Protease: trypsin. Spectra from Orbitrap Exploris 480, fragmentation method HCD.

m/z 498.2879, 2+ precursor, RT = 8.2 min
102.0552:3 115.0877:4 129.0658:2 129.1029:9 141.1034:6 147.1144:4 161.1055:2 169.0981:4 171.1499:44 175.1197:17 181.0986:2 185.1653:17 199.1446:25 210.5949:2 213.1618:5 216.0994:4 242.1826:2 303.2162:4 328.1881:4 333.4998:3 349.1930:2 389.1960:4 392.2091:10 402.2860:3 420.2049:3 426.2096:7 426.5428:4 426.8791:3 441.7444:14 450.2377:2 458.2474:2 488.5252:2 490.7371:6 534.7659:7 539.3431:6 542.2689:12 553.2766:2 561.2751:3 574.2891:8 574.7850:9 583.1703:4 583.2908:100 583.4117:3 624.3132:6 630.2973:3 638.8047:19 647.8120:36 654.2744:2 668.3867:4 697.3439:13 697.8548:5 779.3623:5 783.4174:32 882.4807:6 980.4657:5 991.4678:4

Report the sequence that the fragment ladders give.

The precursor is at m/z 498.2879, its charge is 2+, and its neutral mass is 994.561 Da.

y fragments, read from the C-terminus, starting with one water and one proton (19.018):
y1 175.1197: +156.1019 = R
y2 303.2162: +128.0965 = K
y3 402.2860: +99.0698 = V
y4 539.3431: +137.0571 = H
y5 668.3867: +129.0436 = E
y6 783.4174: +115.0307 = D
y7 882.4807: +99.0633 = V
Remaining mass between the last y ion and MH+: 113.09 = L/I

Here is the b series, read from the N-terminus and starting from a proton (1.007):
b2 213.1618: +212.1545 = a mass that would fit L/I + V
b3 328.1881: +115.0263 = D

Peptide matched to the spectrum: LVDEHVKR, computed mass 994.556 Da. Note that the steps do not separate L from I.

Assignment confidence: 99%
Ion assignments: {"y1+ +R": 175.1197, "y2+ +K": 303.2162, "y3+ +V": 402.2860, "y4+ +H": 539.3431, "y5+ +E": 668.3867, "y6+ +D": 783.4174, "y6++": 392.2091, "y7+ +V": 882.4807, "y7++": 441.7444, "b2+ +LV": 213.1618, "b3+ +D": 328.1881, "a2+": 185.1653, "imm E": 102.0552}